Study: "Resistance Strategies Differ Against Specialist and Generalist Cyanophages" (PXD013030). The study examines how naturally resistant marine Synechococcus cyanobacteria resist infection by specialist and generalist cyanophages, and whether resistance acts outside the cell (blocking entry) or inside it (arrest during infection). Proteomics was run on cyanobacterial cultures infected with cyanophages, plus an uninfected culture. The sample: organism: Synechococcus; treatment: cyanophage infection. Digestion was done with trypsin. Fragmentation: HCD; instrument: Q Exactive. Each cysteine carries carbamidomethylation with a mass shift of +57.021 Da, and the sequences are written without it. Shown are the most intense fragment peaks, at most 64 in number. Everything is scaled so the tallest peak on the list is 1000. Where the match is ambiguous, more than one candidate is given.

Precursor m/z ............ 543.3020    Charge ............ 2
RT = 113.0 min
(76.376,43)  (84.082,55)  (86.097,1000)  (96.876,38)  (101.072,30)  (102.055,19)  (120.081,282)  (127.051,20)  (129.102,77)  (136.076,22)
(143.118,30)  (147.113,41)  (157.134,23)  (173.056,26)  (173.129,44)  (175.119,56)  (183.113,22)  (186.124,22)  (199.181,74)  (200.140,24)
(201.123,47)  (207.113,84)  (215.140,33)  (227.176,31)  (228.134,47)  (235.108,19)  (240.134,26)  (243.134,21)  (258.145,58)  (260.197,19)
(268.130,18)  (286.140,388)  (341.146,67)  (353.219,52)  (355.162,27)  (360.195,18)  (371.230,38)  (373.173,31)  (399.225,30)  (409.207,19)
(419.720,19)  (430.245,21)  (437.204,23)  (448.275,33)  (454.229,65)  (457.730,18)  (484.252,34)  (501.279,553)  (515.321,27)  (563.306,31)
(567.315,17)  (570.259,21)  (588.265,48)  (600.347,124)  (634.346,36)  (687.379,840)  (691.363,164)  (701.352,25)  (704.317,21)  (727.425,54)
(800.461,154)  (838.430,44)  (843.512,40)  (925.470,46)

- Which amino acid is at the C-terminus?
  Arginine (R).

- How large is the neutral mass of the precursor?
  1084.589 Da, obtained as 2 × (m/z − 1.00728).

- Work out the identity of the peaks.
  175.119 y1 | 501.279 y5 | 600.347 y6 | 687.379 y7 | 800.461 y8 | 173.056 b2 | 286.140 b3 | 399.225 b4 | 484.252 y5-NH3 | 448.275 y9-H2O^2 | 268.130 b3-H2O | 567.315 b6-H2O | 258.145 a3 | 371.230 a4 | 173.129 internal IS-CO | 183.113 internal IS-H2O | 199.181 internal LI-CO | 201.123 internal IS | 227.176 internal LI | 86.097 Imm-L/I

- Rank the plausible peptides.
  GDLISVPAGTR
Probability: 99%
Alternative assignments: none in contention
Probably mixed in: GKAEDSISFGADSTLK/3 at m/z 542.61, with 147.113 y1 | 186.124 b2 | 260.197 y2 | 563.306 y5 | 588.265 b6 | 634.346 y6 | 691.363 y7 | 701.352 b7 | 838.430 y8 | 925.470 y9